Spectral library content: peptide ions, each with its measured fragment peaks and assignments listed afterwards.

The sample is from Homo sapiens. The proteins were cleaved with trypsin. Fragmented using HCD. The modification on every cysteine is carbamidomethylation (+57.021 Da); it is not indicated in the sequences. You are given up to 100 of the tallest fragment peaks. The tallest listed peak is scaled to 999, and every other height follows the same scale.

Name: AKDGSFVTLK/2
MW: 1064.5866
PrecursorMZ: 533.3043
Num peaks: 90
110.0720 147
120.0812 49 F immonium
129.1029 999 y(1)-H2O
130.0869 70 y(1)-NH3
139.0871 12
147.1134 114 y(1)
155.1176 16
158.0934 10
166.0618 70
175.1197 49
178.1341 11
183.1140 59 b(2)-NH3
187.1442 38
200.1401 162 b(2)
217.1375 11
223.1560 32
225.0446 17
230.1137 11 b(5)^2
234.1243 69
239.0962 46
251.1512 120
260.0889 16 DGS internal
260.1982 67 y(2)
266.1255 12
271.1768 14
272.1255 44
272.1724 18
297.1574 18 b(3)-H2O
299.0624 12
315.1673 54 b(3)
361.2462 119 y(3)
372.6938 15
375.2404 10
381.6992 41
389.1458 35
391.1999 11 GSFV internal
407.1579 17 DGSF internal
460.3139 48 y(4)
478.2310 16
488.7819 13 y(9)-H2O^2
489.2700 41 y(9)-NH3^2
489.9047 19
495.9083 103
496.2441 19
497.7831 177 y(9)^2
502.7710 17
506.2240 14
515.7845 12
524.2957 43 parent-H2O^2
538.3002 39
571.2468 10
585.2692 13
589.2653 35 b(6)-NH3
607.2792 35
607.3812 29 y(5)
611.2438 14
625.3327 168
633.3015 61
657.3200 58
665.8190 60
666.3163 123
670.3931 13
674.8331 15
684.3430 14
694.4139 13 y(6)
702.3485 40
705.3538 17 b(7)
706.3334 13
720.3469 14
724.3292 40
733.4277 12 y(7)-H2O
743.3460 11
746.3782 37
751.4372 231 y(7)
753.4360 12
762.3928 80
788.3877 13 b(8)-H2O
806.4059 34 b(8)
815.3851 42
848.4518 76 y(8)-H2O
850.4405 17
857.4114 13
860.4232 45
866.4641 793 y(8)
867.3163 16
875.4717 42
878.8894 10
919.4885 14 b(9)
994.5728 10
1091.5607 25
Estimated probability: 0.99